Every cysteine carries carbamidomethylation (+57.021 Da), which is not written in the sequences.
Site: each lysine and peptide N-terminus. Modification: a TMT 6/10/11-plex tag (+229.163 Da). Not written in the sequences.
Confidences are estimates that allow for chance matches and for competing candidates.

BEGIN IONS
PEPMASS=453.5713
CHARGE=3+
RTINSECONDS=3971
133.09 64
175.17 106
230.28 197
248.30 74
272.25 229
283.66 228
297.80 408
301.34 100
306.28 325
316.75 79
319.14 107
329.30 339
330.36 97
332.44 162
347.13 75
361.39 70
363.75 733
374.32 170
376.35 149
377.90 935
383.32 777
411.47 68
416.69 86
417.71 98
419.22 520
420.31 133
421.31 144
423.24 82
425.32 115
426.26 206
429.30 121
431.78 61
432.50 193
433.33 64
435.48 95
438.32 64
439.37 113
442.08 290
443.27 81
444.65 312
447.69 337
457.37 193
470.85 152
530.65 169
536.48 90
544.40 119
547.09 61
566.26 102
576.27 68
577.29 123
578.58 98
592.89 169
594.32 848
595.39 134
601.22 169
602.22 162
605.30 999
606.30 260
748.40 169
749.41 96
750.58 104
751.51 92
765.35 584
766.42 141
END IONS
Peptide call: VQHCWFPR, probability 0.99
Modified residues: only the fixed ones
Theoretical neutral mass: 1357.6917 Da
Share of listed intensity explained: 57%
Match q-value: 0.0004
Source protein: pyridoxal kinase (PAPYR_414, A0ABQ8UVM8)
Order not fixed by the main ion series: none
Assignments: y4 (605.30) | b4++ (377.90) | b3 (594.32) | y5++ (383.32) | y5 (765.35) | y3 (419.22) | b3++ (297.80) | b1 (329.30) | prec-H2O+++ (447.69) | y4 isotope (606.30) | y2 (272.25) | b2 (457.37) | b7++ (592.89) | b5++ (470.85) | y5 isotope (766.42) | b3 isotope (595.39) | y3 isotope (420.31) | b3-NH3 (577.29) | a2 (429.30) | b6++ (544.40) | y1 (175.17) | a3 (566.26) | b3-H2O (576.27)

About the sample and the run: In terms of species, the sample is from Paratrimastix pyriformis. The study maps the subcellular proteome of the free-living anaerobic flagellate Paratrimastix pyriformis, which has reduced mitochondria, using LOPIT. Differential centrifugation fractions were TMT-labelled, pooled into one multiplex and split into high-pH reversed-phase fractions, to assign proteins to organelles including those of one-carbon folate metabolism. Experimental condition: material: cells; tmt channels: differential centrifugation subcellular fractions (LOPIT). The digestion used trypsin. The fragmentation method was CID, and the measurements were made on Orbitrap Fusion. Fragments were measured at unit resolution, so match them within 0.5 m/z.